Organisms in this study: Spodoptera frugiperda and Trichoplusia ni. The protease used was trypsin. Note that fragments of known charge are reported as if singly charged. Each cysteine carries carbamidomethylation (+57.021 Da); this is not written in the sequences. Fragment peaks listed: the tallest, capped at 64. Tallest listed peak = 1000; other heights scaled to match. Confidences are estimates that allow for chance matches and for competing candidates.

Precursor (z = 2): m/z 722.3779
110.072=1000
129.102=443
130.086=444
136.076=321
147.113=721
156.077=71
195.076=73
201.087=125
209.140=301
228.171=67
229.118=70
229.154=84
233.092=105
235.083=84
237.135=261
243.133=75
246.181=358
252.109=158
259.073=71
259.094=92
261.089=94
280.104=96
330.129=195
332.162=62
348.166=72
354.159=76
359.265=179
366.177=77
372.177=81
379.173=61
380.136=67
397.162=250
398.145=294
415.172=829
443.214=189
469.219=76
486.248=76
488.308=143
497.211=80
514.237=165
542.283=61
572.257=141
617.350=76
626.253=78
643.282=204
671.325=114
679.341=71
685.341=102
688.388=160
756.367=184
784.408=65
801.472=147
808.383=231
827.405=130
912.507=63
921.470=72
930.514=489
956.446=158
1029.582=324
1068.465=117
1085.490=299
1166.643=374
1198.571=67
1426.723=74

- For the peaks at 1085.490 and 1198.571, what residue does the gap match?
  The separation is 113.081, consistent with leucine or isoleucine (L/I) at residue mass 113.084.

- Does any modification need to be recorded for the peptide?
  No, nothing to report.

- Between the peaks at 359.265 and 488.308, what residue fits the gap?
  Spacing 129.043 -> glutamate (E), residue mass 129.043.

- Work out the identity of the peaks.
  immonium H 110.07
b3 415.17
y1 147.11
y8 930.51
y1-NH3 130.09
y1-H2O 129.10
y10 1166.64
y2 246.18
y9 1029.58
immonium Y 136.08
internal HV-CO 209.14
b9 1085.49
b3-NH3 398.15
internal HV 237.14
b3-H2O 397.16
b5 643.28
internal AEE 330.13
internal EIAE 443.21
b6 756.37
y3 359.27
b4 514.24
y6 688.39
internal NH 252.11
b8 956.45
y7 801.47
y4 488.31
b7 827.41
internal AE 201.09
b9-NH3 1068.47
b2-NH3 261.09
internal EE 259.09
y2-NH3 229.15
internal EEL 372.18
b4-NH3 497.21
b5-NH3 626.25
internal HVE 366.18
a4 486.25
y5 617.35
internal EI 243.13
internal HVE-H2O 348.17
internal VE 229.12
b10 1198.57
y2-H2O 228.17
y8-H2O 912.51

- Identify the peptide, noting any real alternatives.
  YNHVEIAEELVK (almost certain, 99%)